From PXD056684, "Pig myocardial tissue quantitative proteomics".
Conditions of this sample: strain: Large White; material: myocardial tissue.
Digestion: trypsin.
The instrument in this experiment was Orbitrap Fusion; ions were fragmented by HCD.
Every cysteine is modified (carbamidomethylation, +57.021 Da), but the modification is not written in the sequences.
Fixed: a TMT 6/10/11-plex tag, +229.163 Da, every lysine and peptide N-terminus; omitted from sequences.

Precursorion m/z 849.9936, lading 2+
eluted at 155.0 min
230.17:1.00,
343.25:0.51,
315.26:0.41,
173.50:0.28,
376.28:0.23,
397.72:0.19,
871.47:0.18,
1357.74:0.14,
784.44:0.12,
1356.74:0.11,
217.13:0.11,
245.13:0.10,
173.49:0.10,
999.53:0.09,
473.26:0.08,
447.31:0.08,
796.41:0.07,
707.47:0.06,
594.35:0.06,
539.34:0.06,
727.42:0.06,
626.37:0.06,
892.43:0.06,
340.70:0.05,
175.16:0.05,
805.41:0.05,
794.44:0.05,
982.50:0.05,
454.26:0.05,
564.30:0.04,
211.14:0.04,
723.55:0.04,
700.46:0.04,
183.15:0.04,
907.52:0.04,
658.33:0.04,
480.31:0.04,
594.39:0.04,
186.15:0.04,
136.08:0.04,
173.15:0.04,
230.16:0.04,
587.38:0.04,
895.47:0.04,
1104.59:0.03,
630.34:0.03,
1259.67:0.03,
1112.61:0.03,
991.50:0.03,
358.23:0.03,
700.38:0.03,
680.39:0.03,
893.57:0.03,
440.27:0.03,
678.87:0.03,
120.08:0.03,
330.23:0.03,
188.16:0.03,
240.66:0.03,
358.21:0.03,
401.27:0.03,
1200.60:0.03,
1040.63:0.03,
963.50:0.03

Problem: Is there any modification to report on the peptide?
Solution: No.

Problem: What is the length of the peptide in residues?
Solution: The peptide has 11 residues.

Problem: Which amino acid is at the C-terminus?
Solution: K, lysine.

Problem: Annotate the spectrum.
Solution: 376.28 y1 +K | 539.34 y2 +Y | 626.37 y3 +S | 727.42 y4 +T | 784.44 y5 +G | 871.47 y6 +S | 999.53 y7 +Q | 1112.61 y8 +L | 1259.67 y9 +F | 1356.74 y10 +P | 678.87 y10++ | 343.25 b1 +I | 587.38 b3 +PF | 700.46 b4 +L | 982.50 y7-NH3 | 315.26 a1 | 358.21 internal PFL | 120.08 Imm-F | 136.08 Imm-Y | 230.17 whole tag | 1357.74 y10 M+1

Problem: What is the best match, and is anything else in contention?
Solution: IPFLQSGTSYK
How sure: very high, 99%
Apparently also in the isolation window: IHAENLYGISDPLVSDSMK (3+), giving 480.31 b2 | 594.35 y3 | 680.39 b4 | 794.44 b5 | 796.41 y5 | 895.47 y6 | 907.52 b6